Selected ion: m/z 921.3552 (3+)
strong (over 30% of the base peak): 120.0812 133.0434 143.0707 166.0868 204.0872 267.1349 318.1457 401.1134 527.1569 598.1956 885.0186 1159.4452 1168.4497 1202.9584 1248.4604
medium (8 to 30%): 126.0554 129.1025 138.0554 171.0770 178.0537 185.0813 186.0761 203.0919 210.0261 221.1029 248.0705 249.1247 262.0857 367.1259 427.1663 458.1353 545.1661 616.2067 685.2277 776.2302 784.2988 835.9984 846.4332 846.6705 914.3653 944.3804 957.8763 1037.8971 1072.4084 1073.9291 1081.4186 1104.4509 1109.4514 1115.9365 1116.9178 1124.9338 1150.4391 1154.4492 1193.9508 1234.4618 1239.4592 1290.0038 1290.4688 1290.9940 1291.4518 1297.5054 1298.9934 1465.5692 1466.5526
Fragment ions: {"y1+ +F": 166.0868, "y2+ +T": 267.1349, "y3+ +C[Carbamidomethyl]": 427.1663, "y11+": 1297.5054, "y16++": 944.3804, "y18++ +C[Carbamidomethyl]V": 1073.9291, "y19++ +A": 1109.4514, "b3+ +[Gln->pyro-Glu]-QEC[Carbamidomethyl]": 401.1134, "b4+ +G": 458.1353, "b5+ +S": 545.1661, "b6+ +A": 616.2067, "b7+ +C[Carbamidomethyl]": 776.2302, "b10+ +VKT": 1104.4509, "b13+ +C[Carbamidomethyl]SN": 1465.5692, "b16++ +PQH": 914.3653, "b17++ +S": 957.8763, "b18++ +C[Carbamidomethyl]": 1037.8971, "b19++ +S": 1081.4186, "b20++ +S": 1124.9338, "b21++ +S": 1168.4497, "b22++ +C[Carbamidomethyl]": 1248.4604, "b23++ +T": 1298.9934, "y2-H2O+": 249.1247, "b5-H2O+": 527.1569, "b6-H2O+": 598.1956, "b19-H2O++": 1072.4084, "b20-H2O++": 1115.9365, "b21-H2O++": 1159.4452, "b22-H2O++": 1239.4592, "b23-NH3++": 1290.4688, "internal C[Carbamidomethyl]S": 248.0705, "internal TC[Carbamidomethyl]": 262.0857, "immonium F": 120.0812, "immonium C(cam)": 133.0434}
First choice: [Gln->pyro-Glu]-QEC[Carbamidomethyl]GSAC[Carbamidomethyl]VKTC[Carbamidomethyl]SNPQHSC[Carbamidomethyl]SSSC[Carbamidomethyl]TF [confident]
Molecular formula: C106H164N34O43S5 | Theoretical neutral mass: 2761.0295 Da | Backbone bonds with an ion: 16 of 23 | Measured neutral mass: 2761.044 Da | Order not fixed by the main ion series: Q1-C3, K9-T10, C11-N13, P14-H16

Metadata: Sample: Homo sapiens. Recorded for this sample: genotype: wild type. Proteolytic digestion was not part of the sample preparation. The instrument used was Orbitrap Exploris 480.